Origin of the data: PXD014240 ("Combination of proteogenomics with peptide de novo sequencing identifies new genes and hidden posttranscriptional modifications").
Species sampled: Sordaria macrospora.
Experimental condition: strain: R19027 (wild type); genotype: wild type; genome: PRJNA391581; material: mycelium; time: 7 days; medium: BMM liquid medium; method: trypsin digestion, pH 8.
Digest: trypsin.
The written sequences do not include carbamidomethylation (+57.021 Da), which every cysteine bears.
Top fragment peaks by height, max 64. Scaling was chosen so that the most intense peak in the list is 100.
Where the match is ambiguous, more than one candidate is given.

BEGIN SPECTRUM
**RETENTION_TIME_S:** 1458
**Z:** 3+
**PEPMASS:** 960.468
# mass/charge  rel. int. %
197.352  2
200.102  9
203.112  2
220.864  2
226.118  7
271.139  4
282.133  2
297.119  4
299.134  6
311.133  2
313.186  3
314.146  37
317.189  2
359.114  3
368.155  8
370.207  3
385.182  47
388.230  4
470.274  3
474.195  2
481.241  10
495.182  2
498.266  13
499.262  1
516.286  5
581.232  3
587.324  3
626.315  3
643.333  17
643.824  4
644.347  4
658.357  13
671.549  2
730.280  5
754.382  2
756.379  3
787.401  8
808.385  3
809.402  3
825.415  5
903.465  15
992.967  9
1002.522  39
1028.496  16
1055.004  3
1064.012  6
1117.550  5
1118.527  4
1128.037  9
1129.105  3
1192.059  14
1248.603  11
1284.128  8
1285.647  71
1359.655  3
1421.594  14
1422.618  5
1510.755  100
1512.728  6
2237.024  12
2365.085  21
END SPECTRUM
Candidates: {"NAQAIQQAAGNSSQPQPADSKEAAQAAAR": "99%"}
Modified residues: none | Calculated mass: 2878.3918 Da | Bond coverage: 16 of 28 | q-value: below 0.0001 | Protein: non-specific serine/threonine protein kinase (SMACR_01363, A0A8S8ZYD9) | Protein's organism: Sordaria macrospora | Order not fixed by the main ion series: N1-Q3, A9-Q14, P15-Q16, P17-A18, S20-K21, A27-R29
Labelled peaks:
  317.19 y(3)
  388.23 y(4)
  516.29 y(5)
  587.32 y(6)
  658.36 y(7)
  787.40 y(8)
  1002.52 y(10)
  1117.55 y(11)
  1285.65 y(13)
  643.33 y(13) 2+
  1510.76 y(15)
  314.15 b(3)
  385.18 b(4)
  498.27 b(5)
  626.32 b(6)
  754.38 b(7)
  825.42 b(8)
  499.26 y(5)-NH3
  1055.00 y(22)-NH3 2+
  2237.02 y(23)-NH3
  1118.53 y(23)-H2O 2+
  2365.09 y(24)-NH3
  297.12 b(3)-NH3
  368.16 b(4)-NH3
  481.24 b(5)-NH3
  808.39 b(8)-NH3
  200.10 AQ internal
  226.12 QP internal
  271.14 AQA internal
  313.19 QAI internal
  370.21 IQQ internal